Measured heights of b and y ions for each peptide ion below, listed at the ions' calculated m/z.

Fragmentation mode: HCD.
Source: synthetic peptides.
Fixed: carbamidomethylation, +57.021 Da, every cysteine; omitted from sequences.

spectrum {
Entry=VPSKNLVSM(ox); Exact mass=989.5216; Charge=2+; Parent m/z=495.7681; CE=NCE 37
MZ | relative abundance | label
166.053 | 705 | y1
197.128 | 93 | b2
253.085 | 999 | y2
284.160 | 14 | b3
320.195 | 30 | b6^2+
352.154 | 63 | y3
412.255 | 25 | b4
446.234 | 339 | y8^2+
465.238 | 28 | y4
526.298 | 70 | b5
579.281 | 14 | y5
639.382 | 556 | b6
707.376 | 76 | y6
738.451 | 90 | b7
794.408 | 243 | y7
825.483 | 14 | b8
891.460 | 145 | y8
}

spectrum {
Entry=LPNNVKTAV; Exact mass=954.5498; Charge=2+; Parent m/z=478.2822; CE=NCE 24
MZ | relative abundance | label
118.086 | 35 | y1
189.123 | 38 | y2
211.144 | 55 | b2
290.171 | 19 | y3
325.187 | 11 | b3
373.214 | 26 | y7^2+
384.224 | 6 | b7^2+
418.266 | 52 | y4
419.743 | 87 | b8^2+
421.740 | 999 | y8^2+
439.230 | 21 | b4
517.334 | 31 | y5
538.298 | 63 | b5
631.377 | 39 | y6
666.393 | 46 | b6
745.420 | 149 | y7
767.441 | 22 | b7
838.478 | 35 | b8
842.473 | 84 | y8
}

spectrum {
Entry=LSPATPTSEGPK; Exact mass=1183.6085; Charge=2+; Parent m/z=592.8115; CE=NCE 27
MZ | relative abundance | label
147.113 | 3 | y1
201.123 | 50 | b2
301.187 | 16 | y3
358.185 | 12 | y7^2+
369.213 | 13 | b4
408.709 | 27 | y8^2+
470.261 | 17 | b5
492.753 | 999 | y10^2+
517.262 | 6 | y5
536.269 | 70 | y11^2+
618.309 | 8 | y6
715.362 | 267 | y7
816.410 | 140 | y8
887.447 | 61 | y9
984.500 | 127 | y10
1071.532 | 9 | y11
}

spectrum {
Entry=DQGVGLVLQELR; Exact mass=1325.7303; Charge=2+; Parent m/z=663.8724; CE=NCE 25
MZ | relative abundance | label
175.119 | 62 | y1
244.093 | 453 | b2
288.203 | 78 | y2
301.114 | 566 | b3
379.232 | 3 | y6^2+
400.183 | 348 | b4
417.246 | 100 | y3
435.774 | 2 | y7^2+
457.204 | 49 | b5
464.285 | 10 | y8^2+
513.819 | 11 | y9^2+
542.330 | 63 | y10^2+
545.304 | 196 | y4
570.288 | 114 | b6
606.359 | 25 | y11^2+
658.388 | 421 | y5
669.357 | 99 | b7
757.457 | 384 | y6
782.441 | 38 | b8
870.541 | 124 | y7
910.499 | 21 | b9
927.562 | 999 | y8
1026.631 | 76 | y9
1039.542 | 11 | b10
1083.652 | 307 | y10
1152.626 | 8 | b11
}

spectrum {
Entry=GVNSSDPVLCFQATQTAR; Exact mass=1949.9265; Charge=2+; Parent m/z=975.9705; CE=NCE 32
MZ | relative abundance | label
157.097 | 81 | b2
175.119 | 368 | y1
271.140 | 108 | b3
445.204 | 67 | b5
560.231 | 58 | b6
647.347 | 160 | y6
696.359 | 143 | y12^2+
775.406 | 568 | y7
922.474 | 315 | y8
1082.505 | 634 | y9
1195.589 | 510 | y10
1294.657 | 88 | y11
1304.594 | 100 | b12
1391.710 | 999 | y12
1506.737 | 195 | y13
1593.769 | 92 | y14
}

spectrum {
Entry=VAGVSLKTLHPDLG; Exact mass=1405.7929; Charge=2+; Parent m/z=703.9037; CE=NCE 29
MZ | relative abundance | label
171.113 | 172 | b2
189.123 | 50 | y2
228.134 | 402 | b3
304.150 | 41 | y3
327.203 | 116 | b4
328.211 | 12 | b7^2+
401.203 | 999 | y4
414.235 | 43 | b5
503.806 | 109 | b10^2+
527.319 | 47 | b6
538.262 | 148 | y5
540.806 | 111 | y10^2+
552.332 | 36 | b11^2+
590.340 | 57 | y11^2+
609.846 | 717 | b12^2+
618.851 | 334 | y12^2+
651.346 | 42 | y6
654.370 | 333 | y13^2+
655.414 | 40 | b7
666.388 | 298 | b13^2+
752.394 | 157 | y7
756.461 | 62 | b8
869.545 | 93 | b9
880.489 | 179 | y8
993.573 | 123 | y9
1006.604 | 655 | b10
1080.605 | 450 | y10
1179.673 | 25 | y11
1236.695 | 113 | y12
1307.732 | 19 | y13
}

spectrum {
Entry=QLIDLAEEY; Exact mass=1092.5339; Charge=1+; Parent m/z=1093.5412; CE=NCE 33
MZ | relative abundance | label
182.081 | 143 | y1
242.150 | 749 | b2
311.124 | 65 | y2
355.234 | 420 | b3
440.166 | 45 | y3
470.261 | 999 | b4
511.203 | 28 | y4
583.345 | 238 | b5
624.288 | 17 | y5
654.382 | 166 | b6
783.425 | 115 | b7
852.399 | 18 | y7
912.467 | 46 | b8
}

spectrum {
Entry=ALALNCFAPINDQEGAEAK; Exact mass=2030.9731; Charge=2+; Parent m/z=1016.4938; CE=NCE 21
MZ | relative abundance | label
147.113 | 28 | y1
218.150 | 68 | y2
256.166 | 87 | b3
347.193 | 68 | y3
369.250 | 38 | b4
475.251 | 62 | y5
483.293 | 56 | b5
604.294 | 42 | y6
643.323 | 49 | b6
732.352 | 32 | y7
790.392 | 108 | b7
832.373 | 115 | y15^2+
847.379 | 43 | y8
861.429 | 391 | b8
888.915 | 106 | y16^2+
924.433 | 116 | y17^2+
958.482 | 29 | b9
961.422 | 119 | y9
1071.566 | 59 | b10
1171.559 | 999 | y11
1242.596 | 355 | y12
1389.664 | 152 | y13
1549.695 | 105 | y14
1663.738 | 113 | y15
1814.838 | 35 | b17
}

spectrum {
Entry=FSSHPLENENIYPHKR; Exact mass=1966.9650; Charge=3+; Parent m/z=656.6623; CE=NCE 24
MZ | relative abundance | label
175.119 | 41 | y1
269.166 | 97 | y4^2+
350.698 | 139 | y5^2+
459.199 | 170 | b4
464.262 | 48 | y7^2+
521.235 | 33 | b9^2+
537.326 | 495 | y4
578.257 | 228 | b10^2+
634.799 | 158 | b11^2+
700.389 | 302 | y5
755.394 | 999 | y12^2+
813.473 | 28 | y6
823.924 | 38 | y13^2+
867.440 | 110 | y14^2+
897.434 | 39 | b15^2+
1041.464 | 108 | b9
1155.506 | 120 | b10
1268.591 | 99 | b11
}

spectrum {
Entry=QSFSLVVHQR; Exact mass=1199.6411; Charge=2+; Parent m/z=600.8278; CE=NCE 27
MZ | relative abundance | label
175.119 | 288 | y1
216.098 | 283 | b2
303.178 | 321 | y2
419.748 | 97 | y7^2+
440.236 | 751 | y3
493.283 | 98 | y8^2+
536.799 | 123 | y9^2+
539.305 | 999 | y4
638.373 | 926 | y5
751.457 | 336 | y6
838.489 | 661 | y7
985.558 | 726 | y8
}

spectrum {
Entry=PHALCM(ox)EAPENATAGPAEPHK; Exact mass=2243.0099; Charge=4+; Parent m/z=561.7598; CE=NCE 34
MZ | relative abundance | label
147.113 | 122 | y1
191.116 | 41 | y3^2+
235.119 | 628 | b2
284.172 | 123 | y2
290.139 | 172 | b5^2+
306.156 | 213 | b3
339.682 | 276 | y6^2+
363.657 | 342 | b6^2+
368.193 | 253 | y7^2+
381.224 | 999 | y3
403.711 | 62 | y8^2+
419.240 | 331 | b4
428.178 | 731 | b7^2+
440.218 | 167 | y13^3+
454.235 | 38 | y9^2+
463.697 | 182 | b8^2+
510.267 | 140 | y4
546.775 | 52 | y11^2+
555.923 | 35 | y16^3+
576.744 | 31 | b10^2+
579.271 | 439 | b5
581.304 | 152 | y5
611.297 | 64 | y12^2+
633.766 | 47 | b11^2+
659.823 | 886 | y13^2+
669.284 | 63 | b12^2+
678.357 | 419 | y6
695.341 | 121 | y14^2+
719.808 | 36 | b13^2+
726.306 | 235 | b6
735.378 | 681 | y7
806.416 | 460 | y8
855.349 | 390 | b7
907.463 | 321 | y9
926.386 | 225 | b8
978.500 | 114 | y10
1092.543 | 200 | y11
1221.586 | 49 | y12
}